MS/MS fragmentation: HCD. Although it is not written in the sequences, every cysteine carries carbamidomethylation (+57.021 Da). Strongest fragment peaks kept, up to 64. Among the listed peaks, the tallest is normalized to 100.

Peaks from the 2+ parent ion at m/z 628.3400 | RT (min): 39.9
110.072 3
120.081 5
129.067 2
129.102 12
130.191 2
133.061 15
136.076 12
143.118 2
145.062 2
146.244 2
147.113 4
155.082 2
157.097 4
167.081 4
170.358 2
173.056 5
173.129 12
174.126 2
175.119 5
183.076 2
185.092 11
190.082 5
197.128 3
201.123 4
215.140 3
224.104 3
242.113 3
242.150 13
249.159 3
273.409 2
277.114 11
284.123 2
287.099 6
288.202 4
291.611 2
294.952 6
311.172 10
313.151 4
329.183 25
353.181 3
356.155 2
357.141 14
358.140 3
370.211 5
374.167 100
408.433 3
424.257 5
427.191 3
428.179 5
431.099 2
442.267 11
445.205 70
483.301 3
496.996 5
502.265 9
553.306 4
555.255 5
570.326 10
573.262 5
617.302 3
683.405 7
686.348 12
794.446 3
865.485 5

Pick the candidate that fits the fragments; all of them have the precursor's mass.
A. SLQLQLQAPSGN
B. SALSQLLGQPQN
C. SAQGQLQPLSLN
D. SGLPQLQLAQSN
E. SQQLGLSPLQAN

Select A (SLQLQLQAPSGN). The counts of b and y ions that match are 12 for A, 1 for B, 1 for C, 2 for D and 1 for E.

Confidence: fairly high
Peak annotations:
374.167: y4
445.205: y5
329.183: b3
133.061: y1
357.141: y4-17
242.150: internal LQ
173.129: a2
686.348: y7
185.092: internal PS
277.114: y3
442.267: b4
570.326: b5
311.172: b3-18
683.405: b6
428.179: y5-17
190.082: y2
370.211: internal QLQ
173.056: y2-17
865.485: b8-17
424.257: b4-18
555.255: y6-18
573.262: y6
313.151: internal APSG
201.123: b2
157.097: internal PS-28
167.081: internal PS-18
242.113: internal PSG
794.446: b7-17
427.191: y5-18
224.104: internal PSG-18
356.155: y4-18
145.062: internal SG